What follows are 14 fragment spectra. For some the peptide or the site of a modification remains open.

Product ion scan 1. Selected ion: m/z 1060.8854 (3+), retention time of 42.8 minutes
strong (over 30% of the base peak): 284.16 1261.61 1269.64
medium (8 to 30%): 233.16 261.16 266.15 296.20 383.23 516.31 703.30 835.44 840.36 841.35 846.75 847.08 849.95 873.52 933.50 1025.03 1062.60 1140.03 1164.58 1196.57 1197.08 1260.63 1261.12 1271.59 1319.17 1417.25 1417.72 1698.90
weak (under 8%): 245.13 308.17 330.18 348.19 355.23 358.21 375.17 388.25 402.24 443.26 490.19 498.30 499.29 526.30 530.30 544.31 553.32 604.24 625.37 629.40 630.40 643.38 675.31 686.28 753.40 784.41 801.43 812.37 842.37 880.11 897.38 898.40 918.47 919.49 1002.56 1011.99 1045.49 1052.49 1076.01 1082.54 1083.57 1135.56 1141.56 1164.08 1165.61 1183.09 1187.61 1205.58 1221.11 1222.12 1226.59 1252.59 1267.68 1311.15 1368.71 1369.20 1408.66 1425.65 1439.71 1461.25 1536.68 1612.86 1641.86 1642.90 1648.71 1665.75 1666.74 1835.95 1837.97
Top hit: FLSPVVPNYDNVHPNYH(cam)KEPFLQQLK [possible]; or FLSPVVPNYDNVHPNYHK(cam)EPFLQQLK [unlikely]
Localization is not certain.
Peak annotations (best match):
- 1269.64: y20^2
- 1261.61: y20-NH3^2 13C
- 284.16: internal SPV
- 1698.90: y13
- 873.52: y7
- 233.16: a2
- 1261.12: y20-NH3^2
- 1319.17: y21^2
- 296.20: internal PVV
- 261.16: b2
- 383.23: internal SPVV
- 1164.58: y18^2 13C
- 516.31: y4
- 703.30: internal PNYDNV
- 849.95: y13^2
- 266.15: internal SPV-H2O
- 1025.03: y16^2
- 1417.25: y23^2
- 1260.63: y20-H2O^2
- 544.31: b5
- 1461.25: b24^2
- 643.38: b6
- 348.19: b3
- 1835.95: y14
- 1002.56: y8
- 388.25: y3
- 918.47: y14^2
- 1221.11: y19^2
- 1369.20: y22^2 13C
- 625.37: b6-H2O
- 1082.54: y17^2
- 1164.08: y18^2
- 490.19: internal PNYD
- 1368.71: y22^2
- 499.29: y4-NH3
- 604.24: internal PNYDN
- 375.17: internal PNY
- 801.43: y12^2
- 629.40: y5
- 245.13: internal PF
- 498.30: y4-H2O
- 358.21: internal PFL
- 330.18: b3-H2O
- 526.30: b5-H2O

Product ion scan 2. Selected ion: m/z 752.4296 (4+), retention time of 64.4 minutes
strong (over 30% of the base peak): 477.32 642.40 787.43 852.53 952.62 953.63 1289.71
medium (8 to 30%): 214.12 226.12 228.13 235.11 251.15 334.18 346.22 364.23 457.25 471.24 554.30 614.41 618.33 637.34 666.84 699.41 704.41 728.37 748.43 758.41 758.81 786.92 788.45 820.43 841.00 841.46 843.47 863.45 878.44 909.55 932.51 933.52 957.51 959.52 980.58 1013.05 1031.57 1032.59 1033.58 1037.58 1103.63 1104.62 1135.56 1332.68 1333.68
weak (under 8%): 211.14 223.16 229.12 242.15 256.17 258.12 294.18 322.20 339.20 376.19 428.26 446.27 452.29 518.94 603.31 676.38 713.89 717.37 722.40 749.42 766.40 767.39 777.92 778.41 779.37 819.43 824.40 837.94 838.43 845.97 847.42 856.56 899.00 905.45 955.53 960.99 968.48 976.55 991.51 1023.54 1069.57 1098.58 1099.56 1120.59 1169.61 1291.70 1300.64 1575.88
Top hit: HLILPEK(cam)YPPPTELLDLQPLPVSALR [unlikely]; or HLILPE(cam)KYPPPTELLDLQPLPVSALR [unlikely]
Localization is not certain.
Peak annotations (best match):
- 852.53: y8
- 642.40: y6
- 787.43: b13^2 13C
- 477.32: b4
- 786.92: b13^2
- 843.47: b14^2
- 957.51: b16^2
- 251.15: b2
- 1033.58: b8-H2O
- 364.23: b3
- 980.58: y9
- 346.22: b3-H2O
- 446.27: y4
- 1069.57: b18-NH3^2
- 428.26: y4-H2O
- 676.38: b17^3
- 777.92: b13-H2O^2
- 223.16: a2
- 339.20: internal LQP
- 722.40: b12^2
- 778.41: b13-NH3^2
- 452.29: internal LQPL
- 713.89: b12-NH3^2

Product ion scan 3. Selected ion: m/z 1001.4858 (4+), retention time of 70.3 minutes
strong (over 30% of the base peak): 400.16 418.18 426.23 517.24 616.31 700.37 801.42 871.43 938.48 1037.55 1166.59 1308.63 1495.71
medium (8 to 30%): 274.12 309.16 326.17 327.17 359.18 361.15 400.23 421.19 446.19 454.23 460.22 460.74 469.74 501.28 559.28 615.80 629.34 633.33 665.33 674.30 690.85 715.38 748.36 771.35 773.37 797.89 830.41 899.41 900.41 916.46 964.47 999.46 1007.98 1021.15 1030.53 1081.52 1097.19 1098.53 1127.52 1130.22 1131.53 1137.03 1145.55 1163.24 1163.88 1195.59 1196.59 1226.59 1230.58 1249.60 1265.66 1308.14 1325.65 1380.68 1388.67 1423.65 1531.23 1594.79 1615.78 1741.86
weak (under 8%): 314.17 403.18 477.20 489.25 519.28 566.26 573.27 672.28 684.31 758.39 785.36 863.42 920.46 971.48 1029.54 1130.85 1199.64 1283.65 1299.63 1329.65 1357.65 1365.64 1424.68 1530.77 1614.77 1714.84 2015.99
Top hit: (cam)-VTC(cam)VVVDISKDDPEVQFSWFVDDVEVHTAQTQPR [likely]
Peak annotations:
- 938.48: y8
- 801.42: y7
- 1495.71: y13
- 1166.59: y10
- 616.31: b5
- 517.24: b4
- 1037.55: y9
- 700.37: y6
- 400.16: b3-H2O
- 1308.63: y22^2 13C
- 871.43: y15^2
- 418.18: b3
- 1007.98: y17^2
- 1594.79: y14
- 1081.52: y18^2
- 1380.68: y12
- 1388.67: b12
- 327.17: internal TQP
- 1265.66: y11
- 999.46: y17-NH3^2
- 964.47: y16^2
- 830.41: b7
- 1741.86: y15
- 629.34: y5
- 359.18: internal C(cam)VV
- 1308.14: y22^2
- 797.89: y14^2
- 715.38: b6
- 469.74: y8^2
- 309.16: internal TQP-H2O
- 1137.03: y19-NH3^2
- 748.36: y13^2
- 1131.53: b19^2
- 501.28: y4
- 633.33: y11^2
- 690.85: y12^2
- 1145.55: y19^2
- 274.12: internal SW
- 1030.53: b9
- 454.23: internal PEVQ
- 421.19: internal FSW
- 361.15: internal TC(cam)V
- 446.19: internal SKDD
- 460.74: y8-H2O^2
- 326.17: internal PEV
- 400.23: y3
- 1615.78: b14 13C
- 460.22: internal TC(cam)VV
- 314.17: internal VVD
- 1614.77: b14
- 477.20: internal FVDD
- 403.18: internal FSW-H2O
- 1299.63: y22-NH3^2
- 1365.64: y23^2
- 489.25: a4
- 519.28: y9^2
- 920.46: y8-H2O

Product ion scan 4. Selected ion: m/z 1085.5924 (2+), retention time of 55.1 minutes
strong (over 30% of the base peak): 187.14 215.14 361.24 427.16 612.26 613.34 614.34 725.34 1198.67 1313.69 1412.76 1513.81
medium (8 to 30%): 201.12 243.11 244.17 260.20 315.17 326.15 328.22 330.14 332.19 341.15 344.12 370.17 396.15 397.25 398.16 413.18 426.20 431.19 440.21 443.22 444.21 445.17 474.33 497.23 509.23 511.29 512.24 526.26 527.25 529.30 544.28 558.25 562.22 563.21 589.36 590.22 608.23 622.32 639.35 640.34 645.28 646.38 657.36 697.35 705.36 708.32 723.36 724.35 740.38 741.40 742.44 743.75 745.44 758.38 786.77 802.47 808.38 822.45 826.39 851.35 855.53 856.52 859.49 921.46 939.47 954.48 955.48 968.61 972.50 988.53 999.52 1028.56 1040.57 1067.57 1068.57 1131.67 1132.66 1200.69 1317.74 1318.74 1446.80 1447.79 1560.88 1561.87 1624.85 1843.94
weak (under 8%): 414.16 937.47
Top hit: TILSNQTVDIPENVD(cam)ITLK [unlikely]
Peak annotations:
- 1313.69: y11
- 215.14: b2
- 187.14: a2
- 1198.67: y10
- 612.26: internal PENVD(cam)
- 1412.76: y12
- 1513.81: y13
- 725.34: internal PENVD(cam)I
- 361.24: y3
- 474.33: y4
- 646.38: y5
- 328.22: b3
- 1068.57: b10-NH3
- 443.22: internal LSNQ
- 1067.57: b10-H2O
- 972.50: b9
- 859.49: y7
- 640.34: b6-NH3
- 341.15: internal PEN
- 440.21: internal PENV
- 657.36: b6
- 511.29: b5-H2O
- 955.48: b9-NH3
- 639.35: b6-H2O
- 431.19: internal SNQT
- 260.20: y2
- 745.44: y6
- 397.25: b4-H2O
- 529.30: b5
- 988.53: y8
- 1624.85: y14-NH3
- 444.21: internal QTVD
- 315.17: internal LSN

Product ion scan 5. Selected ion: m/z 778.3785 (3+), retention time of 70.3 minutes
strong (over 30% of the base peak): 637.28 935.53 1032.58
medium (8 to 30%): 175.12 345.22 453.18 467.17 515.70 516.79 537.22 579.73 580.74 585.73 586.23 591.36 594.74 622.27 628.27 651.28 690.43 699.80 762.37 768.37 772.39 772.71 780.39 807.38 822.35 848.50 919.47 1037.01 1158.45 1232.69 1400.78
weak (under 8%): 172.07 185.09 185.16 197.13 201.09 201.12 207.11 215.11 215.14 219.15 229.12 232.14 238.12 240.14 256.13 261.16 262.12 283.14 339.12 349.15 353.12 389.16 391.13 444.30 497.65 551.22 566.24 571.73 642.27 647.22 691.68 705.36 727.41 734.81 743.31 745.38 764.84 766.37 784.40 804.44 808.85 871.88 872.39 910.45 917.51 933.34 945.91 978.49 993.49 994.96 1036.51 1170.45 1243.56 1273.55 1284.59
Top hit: GGFSFGNVEPASLPSASVFVLGR with a calcium ion in place of two protons (+37.947 Da); the site is not settled [probable]
Peak annotations:
- 1032.58: y10
- 935.53: y9
- 591.36: y5
- 772.71: parent-NH3^3
- 848.50: y8
- 516.79: y10^2
- 772.39: parent-H2O^3
- 690.43: y6
- 175.12: y1
- 919.47: y18^2
- 1232.69: y12
- 1400.78: y14
- 345.22: y3
- 256.13: internal PAS
- 933.34: b9
- 910.45: y18-H2O^2
- 1170.45: b12-H2O
- 917.51: y9-H2O
- 1036.51: y20^2
- 185.09: internal PS
- 349.15: b4
- 784.40: y15^2
- 444.30: y4
- 262.12: b3
- 238.12: internal PAS-H2O
- 201.12: internal SL
- 232.14: y2
- 215.11: y2-NH3
- 172.07: internal GN

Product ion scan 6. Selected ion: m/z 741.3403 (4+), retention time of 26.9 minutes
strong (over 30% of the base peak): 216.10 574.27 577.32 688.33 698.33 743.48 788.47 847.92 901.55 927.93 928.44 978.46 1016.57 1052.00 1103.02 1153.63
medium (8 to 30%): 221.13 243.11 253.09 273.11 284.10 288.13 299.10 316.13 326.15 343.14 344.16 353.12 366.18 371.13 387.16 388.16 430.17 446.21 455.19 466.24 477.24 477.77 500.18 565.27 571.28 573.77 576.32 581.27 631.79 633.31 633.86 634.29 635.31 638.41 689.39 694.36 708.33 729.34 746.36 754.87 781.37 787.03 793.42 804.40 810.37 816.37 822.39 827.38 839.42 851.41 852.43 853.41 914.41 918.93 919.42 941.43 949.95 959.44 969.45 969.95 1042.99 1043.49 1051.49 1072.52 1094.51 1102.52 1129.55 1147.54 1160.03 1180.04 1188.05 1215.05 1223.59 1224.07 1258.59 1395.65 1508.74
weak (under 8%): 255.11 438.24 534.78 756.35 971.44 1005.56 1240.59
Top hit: SNWEAGNTFTC(cam)SVLHEGLHNHH(cam)TEK [possible]; or SNWEAGNTFTC(cam)SVLHEGLHNHHTE(cam)K [unlikely]; or SNWEAGNTFTC(cam)SVLHEGLHNH(cam)HTEK [unlikely]
Localization is not certain.
Peak annotations (best match):
- 978.46: y16^2
- 928.44: y15^2 13C
- 1052.00: y17^2
- 927.93: y15^2
- 847.92: y14^2
- 698.33: y11^2
- 1103.02: y18^2 13C
- 1129.55: y9
- 754.87: y12^2
- 969.95: y16-NH3^2
- 1395.65: y11
- 388.16: b3
- 919.42: y15-NH3^2
- 1258.59: y10
- 1223.59: y21^2
- 1102.52: y18^2
- 371.13: b3-NH3
- 1043.49: y17-NH3^2
- 822.39: y6
- 804.40: y13^2
- 1188.05: y20^2
- 959.44: y7
- 565.27: y9^2
- 969.45: y16-H2O^2
- 918.93: y15-H2O^2
- 500.18: b4-NH3
- 941.43: y7-H2O
- 1042.99: y17-H2O^2
- 839.42: y14-NH3^2
- 243.11: internal AGN
- 1508.74: y12
- 1072.52: y8
- 344.16: internal AGNT
- 1215.05: y21-NH3^2
- 708.33: y5
- 430.17: internal NWE
- 746.36: y12-NH3^2
- 387.16: internal WEA
- 571.28: y4
- 1240.59: y10-H2O

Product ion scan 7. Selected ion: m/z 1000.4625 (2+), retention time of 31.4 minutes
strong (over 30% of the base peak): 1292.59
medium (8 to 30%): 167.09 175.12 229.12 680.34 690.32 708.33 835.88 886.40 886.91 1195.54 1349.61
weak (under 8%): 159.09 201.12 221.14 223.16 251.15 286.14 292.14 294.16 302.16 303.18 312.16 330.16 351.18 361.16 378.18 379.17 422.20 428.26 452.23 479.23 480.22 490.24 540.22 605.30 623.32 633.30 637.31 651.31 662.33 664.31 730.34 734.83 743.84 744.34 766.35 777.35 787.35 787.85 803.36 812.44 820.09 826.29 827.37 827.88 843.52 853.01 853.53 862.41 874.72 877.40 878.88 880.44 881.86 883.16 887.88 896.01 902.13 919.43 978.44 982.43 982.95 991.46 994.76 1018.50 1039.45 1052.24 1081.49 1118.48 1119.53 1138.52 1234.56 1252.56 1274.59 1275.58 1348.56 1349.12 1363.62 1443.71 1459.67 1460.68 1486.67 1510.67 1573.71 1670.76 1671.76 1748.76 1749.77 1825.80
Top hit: VETPSH(cam)PGGVSEEFWER [likely]
Peak annotations:
- 1292.59: y11
- 835.88: y14^2
- 680.34: a6
- 708.33: b6
- 886.91: y15^2 13C
- 690.32: b6-H2O
- 1195.54: y10
- 886.40: y15^2
- 229.12: b2
- 175.12: y1
- 991.46: parent-H2O^2
- 744.34: y12^2 13C
- 743.84: y12^2
- 734.83: y12-H2O^2
- 637.31: y4
- 982.43: y7
- 766.35: y5
- 1671.76: y14 13C
- 330.16: b3
- 1138.52: y9
- 1670.76: y14
- 1275.58: y11-NH3
- 379.17: internal PSH(cam)
- 1573.71: y13
- 1486.67: y12
- 480.22: internal TPSH(cam)
- 490.24: y3
- 201.12: a2
- 877.40: y15-H2O^2
- 292.14: internal H(cam)P
- 1363.62: b13
- 862.41: b8
- 787.85: y13^2 13C
- 1234.56: b12
- 1274.59: y11-H2O
- 1018.50: b10
- 787.35: y13^2
- 827.37: y14-NH3^2
- 919.43: b9
- 159.09: W immonium
- 312.16: b3-H2O
- 286.14: internal TPS
- 1510.67: b14
- 1825.80: b16
- 1081.49: y8

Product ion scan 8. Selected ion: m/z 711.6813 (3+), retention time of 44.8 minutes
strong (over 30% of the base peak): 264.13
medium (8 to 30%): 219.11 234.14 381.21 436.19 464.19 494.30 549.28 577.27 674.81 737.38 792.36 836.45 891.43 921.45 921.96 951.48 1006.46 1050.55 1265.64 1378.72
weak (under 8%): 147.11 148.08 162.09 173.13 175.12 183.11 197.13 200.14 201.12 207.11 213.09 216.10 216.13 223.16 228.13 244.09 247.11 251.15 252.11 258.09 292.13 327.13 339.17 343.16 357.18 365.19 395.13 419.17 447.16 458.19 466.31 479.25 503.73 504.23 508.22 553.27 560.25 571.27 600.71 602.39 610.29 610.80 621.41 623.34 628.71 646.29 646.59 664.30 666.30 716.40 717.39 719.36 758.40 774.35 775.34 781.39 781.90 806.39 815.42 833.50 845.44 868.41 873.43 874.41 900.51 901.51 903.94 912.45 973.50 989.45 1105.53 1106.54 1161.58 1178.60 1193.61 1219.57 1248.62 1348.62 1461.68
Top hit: (cam)-AYPDNHLSQVDVNELFSK [likely]
Peak annotations:
- 264.13: a2
- 921.96: y16^2 13C
- 1265.64: y11
- 921.45: y16^2
- 577.27: internal PDNHL
- 381.21: y3
- 464.19: internal PDNH
- 234.14: y2
- 951.48: y8
- 737.38: y6
- 494.30: y4
- 836.45: y7
- 1378.72: y12
- 1050.55: y9
- 200.14: internal QV-CO
- 292.13: b2
- 327.13: internal PDN
- 664.30: internal PDNHLS
- 357.18: internal NEL
- 912.45: y16-H2O^2
- 815.42: y14^2
- 147.11: y1
- 252.11: internal NH
- 1178.60: y10
- 244.09: internal NE
- 623.34: y5
- 201.12: internal LS
- 228.13: internal QV
- 365.19: internal NHL
- 251.15: internal HL
- 339.17: internal NEL-H2O
- 216.10: internal SQ
- 458.19: internal DVNE
- 1161.58: y10-NH3
- 216.13: y2-H2O
- 1248.62: y11-NH3
- 343.16: internal QVD
- 173.13: internal LS-CO
- 183.11: internal LS-H2O
- 213.09: internal PD
- 223.16: internal HL-CO

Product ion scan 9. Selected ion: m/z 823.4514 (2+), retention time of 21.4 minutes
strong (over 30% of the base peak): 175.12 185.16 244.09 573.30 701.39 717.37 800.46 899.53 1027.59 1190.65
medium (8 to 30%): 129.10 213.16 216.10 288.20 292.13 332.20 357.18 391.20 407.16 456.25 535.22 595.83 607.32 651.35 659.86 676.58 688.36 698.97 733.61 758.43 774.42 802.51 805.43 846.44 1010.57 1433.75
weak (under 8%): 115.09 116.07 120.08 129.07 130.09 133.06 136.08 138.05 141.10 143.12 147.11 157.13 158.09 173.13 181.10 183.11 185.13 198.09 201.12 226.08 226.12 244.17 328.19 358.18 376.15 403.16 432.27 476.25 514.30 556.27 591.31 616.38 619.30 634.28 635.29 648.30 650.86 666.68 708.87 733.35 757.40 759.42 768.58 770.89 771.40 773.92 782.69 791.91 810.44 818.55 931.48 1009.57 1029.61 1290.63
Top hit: VIN(deam)QYQVVKPTAER [confident]
PTMs: deamidation on N3
Precursor error: +2.9 ppm
Intensity explained: 72%
Residues the ladder does not order: T11-E13
Peak annotations:
- 573.30: y5
- 800.46: y7
- 175.12: y1
- 717.37: y12^2
- 701.39: y6
- 899.53: y8
- 1190.65: y10
- 1027.59: y9
- 244.09: internal N(deam)Q
- 185.16: a2
- 1433.75: y12
- 659.86: y11^2
- 595.83: y10^2
- 292.13: internal QY
- 651.35: y11-NH3^2
- 213.16: b2
- 407.16: internal N(deam)QY
- 535.22: internal N(deam)QYQ
- 216.10: internal N(deam)Q-CO
- 456.25: b4
- 391.20: internal YQV
- 1010.57: y9-NH3
- 357.18: internal IN(deam)Q
- 846.44: b7
- 136.08: Y immonium
- 708.87: y12-NH3^2
- 773.92: y13^2
- 158.09: y1-NH3
- 650.86: y11-H2O^2
- 1009.57: y9-H2O
- 476.25: y4
- 556.27: y5-NH3
- 514.30: y9^2
- 328.19: b3

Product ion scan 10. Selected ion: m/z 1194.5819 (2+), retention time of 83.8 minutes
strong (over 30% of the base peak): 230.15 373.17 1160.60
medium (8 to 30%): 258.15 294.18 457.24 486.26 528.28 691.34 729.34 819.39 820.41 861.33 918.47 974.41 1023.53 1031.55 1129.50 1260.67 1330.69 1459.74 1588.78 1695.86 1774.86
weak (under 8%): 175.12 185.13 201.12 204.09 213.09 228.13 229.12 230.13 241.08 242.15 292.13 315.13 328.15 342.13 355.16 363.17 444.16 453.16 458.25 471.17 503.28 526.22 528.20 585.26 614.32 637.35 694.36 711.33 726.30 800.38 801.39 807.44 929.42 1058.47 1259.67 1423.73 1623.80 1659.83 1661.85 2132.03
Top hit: (cam)-TVDLQDAEEAVELVQYAYFK [possible]; or TVD(cam)LQDAEEAVELVQYAYFK [unlikely]
Localization is not certain.
Peak annotations (best match):
- 373.17: b3
- 230.15: a2
- 1160.60: y9
- 819.39: y6
- 258.15: b2
- 528.28: y4
- 729.34: b6
- 457.24: y3
- 691.34: y5
- 1774.86: y15
- 486.26: b4
- 1588.78: y13
- 1459.74: y12
- 1330.69: y11
- 918.47: y7
- 1031.55: y8
- 294.18: y2
- 1129.50: b10
- 1058.47: b9
- 1259.67: y10
- 800.38: b7
- 929.42: b8
- 201.12: internal DL-CO
- 711.33: b6-H2O
- 1659.83: y14
- 355.16: b3-H2O
- 242.15: internal LQ
- 292.13: internal QY
- 614.32: b5
- 363.17: internal QYA
- 315.13: internal QDA
- 229.12: internal DL
- 228.13: internal VQ

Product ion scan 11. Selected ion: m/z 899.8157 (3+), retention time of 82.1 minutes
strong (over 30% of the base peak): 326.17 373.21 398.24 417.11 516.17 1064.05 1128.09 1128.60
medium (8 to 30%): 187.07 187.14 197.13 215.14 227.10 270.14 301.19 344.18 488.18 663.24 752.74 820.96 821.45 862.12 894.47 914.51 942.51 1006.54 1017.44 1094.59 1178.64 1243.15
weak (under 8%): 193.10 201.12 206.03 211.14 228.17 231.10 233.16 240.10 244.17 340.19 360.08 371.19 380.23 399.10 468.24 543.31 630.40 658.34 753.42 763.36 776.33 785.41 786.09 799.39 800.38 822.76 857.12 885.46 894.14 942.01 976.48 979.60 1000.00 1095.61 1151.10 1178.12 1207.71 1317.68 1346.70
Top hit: LTEVKDELEPLLELVEQGIIPPGK plus a calcium ion in place of two protons (+37.947 Da), site not determined [probable]
Peak annotations:
- 398.24: y4
- 1064.05: y19^2
- 1128.60: y20^2 13C
- 326.17: b3-H2O
- 1128.09: y20^2
- 197.13: b2-H2O
- 344.18: b3
- 1006.54: y18^2
- 301.19: y3
- 862.12: y23^3
- 894.47: parent-NH3^3 13C
- 820.96: y15^2
- 187.14: a2
- 215.14: b2
- 227.10: internal EP
- 942.01: y17^2
- 885.46: y16^2
- 231.10: internal TE
- 228.17: internal VK
- 976.48: y9
- 1000.00: b17-H2O^2
- 211.14: internal PL
- 1317.68: y12
- 340.19: internal LEP
- 380.23: y4-H2O
- 894.14: parent-NH3^3

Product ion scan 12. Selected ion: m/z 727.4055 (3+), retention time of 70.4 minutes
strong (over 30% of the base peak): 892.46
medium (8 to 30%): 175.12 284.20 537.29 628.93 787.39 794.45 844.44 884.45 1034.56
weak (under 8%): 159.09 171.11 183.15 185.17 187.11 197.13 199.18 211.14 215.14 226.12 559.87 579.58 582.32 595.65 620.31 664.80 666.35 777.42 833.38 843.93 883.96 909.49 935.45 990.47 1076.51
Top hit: LGLIPLISDDIVDKLQYSR + a sodium ion in place of a proton (+21.982 Da) (site open) [probable]
Peak annotations:
- 892.46: y15^2
- 284.20: b3
- 787.39: y13^2
- 794.45: y6
- 175.12: y1
- 211.14: internal IP
- 666.35: y5
- 909.49: y7
- 183.15: internal IP-CO
- 843.93: y14^2
- 777.42: y6-NH3
- 171.11: b2

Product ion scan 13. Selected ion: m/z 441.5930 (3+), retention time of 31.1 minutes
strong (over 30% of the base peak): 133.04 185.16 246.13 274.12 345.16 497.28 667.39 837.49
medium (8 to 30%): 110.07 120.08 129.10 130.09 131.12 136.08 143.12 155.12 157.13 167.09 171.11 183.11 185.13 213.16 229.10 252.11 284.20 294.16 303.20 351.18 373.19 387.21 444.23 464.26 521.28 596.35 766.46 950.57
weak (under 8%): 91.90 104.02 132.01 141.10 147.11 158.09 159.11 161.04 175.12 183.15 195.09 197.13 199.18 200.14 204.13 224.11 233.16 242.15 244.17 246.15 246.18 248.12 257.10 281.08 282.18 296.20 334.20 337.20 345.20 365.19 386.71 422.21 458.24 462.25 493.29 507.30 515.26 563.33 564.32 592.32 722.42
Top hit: VLC(cam)LAVAVGH(cam)VK [likely]
Peak annotations:
- 185.16: a2
- 345.16: internal C(cam)LA
- 667.39: y6
- 497.28: y4
- 837.49: y8
- 133.04: C(cam) immonium
- 596.35: y5
- 766.46: y7
- 213.16: b2
- 351.18: internal VGH(cam)
- 110.07: H immonium
- 129.10: y1-H2O
- 950.57: y9
- 130.09: y1-NH3
- 373.19: b3
- 387.21: internal LC(cam)L
- 284.20: internal LAV
- 444.23: internal C(cam)LAV
- 147.11: y1
- 422.21: internal AVGH(cam)
- 246.18: y2
- 458.24: internal LC(cam)LA
- 242.15: internal AVA
- 334.20: y6^2

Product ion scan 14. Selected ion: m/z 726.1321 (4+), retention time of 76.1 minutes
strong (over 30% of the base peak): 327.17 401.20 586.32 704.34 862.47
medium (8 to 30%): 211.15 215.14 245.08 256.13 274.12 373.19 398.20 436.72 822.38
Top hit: VC(cam)LYPAVSAVYGNTEVTLVYLGKPLDG at M+3 [possible]
Peak annotations:
- 401.20: y4
- 586.32: y6
- 704.34: b6
- 862.47: y8
- 373.19: b3
- 215.14: internal TL
- 274.12: internal C(cam)L
- 211.15: internal PL

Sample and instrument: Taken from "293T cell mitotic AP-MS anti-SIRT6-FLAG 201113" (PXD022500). The sample was sourced from Homo sapiens. The study asks how SIRT6 and the anaphase-promoting complex (APC/C) regulate each other during mitosis. HEK293T cells stably expressing FLAG-tagged SIRT6 or an empty vector were arrested in mitosis with paclitaxel, and anti-FLAG immunoprecipitates were analysed by affinity purification mass spectrometry to find SIRT6 interaction partners. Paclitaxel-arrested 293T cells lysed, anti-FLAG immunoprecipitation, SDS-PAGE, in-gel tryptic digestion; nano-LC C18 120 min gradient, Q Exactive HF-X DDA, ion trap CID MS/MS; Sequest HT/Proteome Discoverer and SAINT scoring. Recorded for this sample: strain: HEK293T; material: cells; treatment: paclitaxel (mitotic arrest); time: mitosis; medium: DMEM with 10% fetal bovine serum; extract: anti-FLAG immunoprecipitation, in-gel digest. The digesting enzyme was trypsin. Frag. method: HCD.